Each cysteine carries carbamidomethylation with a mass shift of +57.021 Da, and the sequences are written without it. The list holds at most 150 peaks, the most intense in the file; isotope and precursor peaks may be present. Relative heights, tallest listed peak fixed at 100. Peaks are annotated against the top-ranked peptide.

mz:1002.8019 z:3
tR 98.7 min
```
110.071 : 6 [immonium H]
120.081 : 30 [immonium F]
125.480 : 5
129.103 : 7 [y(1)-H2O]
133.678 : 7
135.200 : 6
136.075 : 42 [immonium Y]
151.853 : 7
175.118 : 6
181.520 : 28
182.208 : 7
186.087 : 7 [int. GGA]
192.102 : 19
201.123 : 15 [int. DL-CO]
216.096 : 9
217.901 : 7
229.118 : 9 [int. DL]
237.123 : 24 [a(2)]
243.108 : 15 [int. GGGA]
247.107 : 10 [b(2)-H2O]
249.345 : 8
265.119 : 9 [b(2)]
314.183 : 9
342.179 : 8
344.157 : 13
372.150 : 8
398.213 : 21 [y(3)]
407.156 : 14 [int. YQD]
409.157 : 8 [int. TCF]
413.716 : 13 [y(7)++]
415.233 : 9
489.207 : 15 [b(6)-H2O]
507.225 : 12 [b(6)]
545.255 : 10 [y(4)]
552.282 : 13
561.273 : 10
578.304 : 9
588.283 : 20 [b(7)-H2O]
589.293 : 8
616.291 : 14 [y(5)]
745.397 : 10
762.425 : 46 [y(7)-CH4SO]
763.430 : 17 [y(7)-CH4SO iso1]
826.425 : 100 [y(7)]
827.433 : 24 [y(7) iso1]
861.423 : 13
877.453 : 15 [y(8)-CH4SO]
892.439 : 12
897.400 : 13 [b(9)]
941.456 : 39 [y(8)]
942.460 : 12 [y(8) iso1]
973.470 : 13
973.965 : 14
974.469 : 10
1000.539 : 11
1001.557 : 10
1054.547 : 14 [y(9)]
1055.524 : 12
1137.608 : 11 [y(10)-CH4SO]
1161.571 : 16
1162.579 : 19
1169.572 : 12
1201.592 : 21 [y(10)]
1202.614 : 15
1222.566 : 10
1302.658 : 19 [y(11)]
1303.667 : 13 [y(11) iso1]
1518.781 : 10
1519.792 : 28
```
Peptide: YTGGGAVYQDLGNTCFTFLDPLAM[Oxidation]HNK
Probability: 90%
Modifications: oxidation on M24
Chemical formula: C133H196N34O42S2
Calculated mass: 3005.3688 Da
Precursor error: +5.0 ppm
Share of listed intensity explained: 61%
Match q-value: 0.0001
Protein's organism: Toxoplasma gondii

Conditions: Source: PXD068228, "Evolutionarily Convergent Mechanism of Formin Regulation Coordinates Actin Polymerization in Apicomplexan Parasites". The specimen is from Toxoplasma gondii ME49. Recorded for this sample: strain: ME49; extract: in-gel tryptic digest. The proteins had been digested by trypsin. The experiment used Orbitrap Eclipse as its mass spectrometer.